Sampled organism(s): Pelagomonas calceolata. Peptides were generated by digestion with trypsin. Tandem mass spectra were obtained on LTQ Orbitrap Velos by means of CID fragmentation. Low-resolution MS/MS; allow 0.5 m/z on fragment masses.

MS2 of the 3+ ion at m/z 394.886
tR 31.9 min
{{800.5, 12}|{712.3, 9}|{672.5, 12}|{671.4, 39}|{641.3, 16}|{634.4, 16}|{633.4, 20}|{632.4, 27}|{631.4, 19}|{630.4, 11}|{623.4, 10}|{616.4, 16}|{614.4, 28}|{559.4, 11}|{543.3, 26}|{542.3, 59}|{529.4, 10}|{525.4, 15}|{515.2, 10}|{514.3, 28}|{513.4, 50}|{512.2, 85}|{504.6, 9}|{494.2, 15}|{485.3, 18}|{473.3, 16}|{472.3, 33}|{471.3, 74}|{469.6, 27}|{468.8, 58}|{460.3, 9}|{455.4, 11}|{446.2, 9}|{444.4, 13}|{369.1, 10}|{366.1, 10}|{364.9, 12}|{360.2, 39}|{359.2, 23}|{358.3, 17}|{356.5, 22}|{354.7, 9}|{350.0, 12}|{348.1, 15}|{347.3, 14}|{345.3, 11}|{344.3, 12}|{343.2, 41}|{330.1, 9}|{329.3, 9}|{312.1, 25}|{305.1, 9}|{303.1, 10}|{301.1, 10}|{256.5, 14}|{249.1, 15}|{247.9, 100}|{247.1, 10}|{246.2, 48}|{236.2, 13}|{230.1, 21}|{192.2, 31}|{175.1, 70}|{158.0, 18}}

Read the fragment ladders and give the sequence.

In neutral form, the 3+ precursor at m/z 394.886 has a mass of 1181.636 Da.

y ions in order from the C-terminus, measured from water plus a proton (19.018):
y1 175.1: +156.1 = R
y2 246.2: +71.1 = A
y4 512.2: +266.0 = a gap that fits E + H (order open)
y5 641.3: +129.1 = E
y6 712.3: +71.0 = A
Mass difference, last y ion to MH+: 470.3 = a gap that fits L/I + Q, after taking off the terminal +229.16 (order open)

b ladder (N-terminus first), start = proton (1.007):
b1 343.2: +342.2 = L/I with the terminal +229.16
b2 471.3: +128.1 = Q
b3 542.3: +71.0 = A
b4 671.4: +129.1 = E
b5 800.5: +129.1 = E
End of the b ladder to MH+ - H2O: 364.1 = a gap, not read here

Between the cleavages of b 800.5 and y 246.2, by the precursor mass: 137.0 = H

So the match is (+229.16)-LQAEEHAR, and its mass works out to 1181.636 Da. The steps do not tell L from I, so the letters chosen there are not shown by the ladders.

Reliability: confident
What each peak is: y1 = 175.1, y3(2+) = 192.2, y2 = 246.2, b1 = 343.2, b2 = 471.3, y4 = 512.2, b3 = 542.3, b3 isotope = 543.3, y5 = 641.3, b4 = 671.4, b4 isotope = 672.5, y6 = 712.3, b5 = 800.5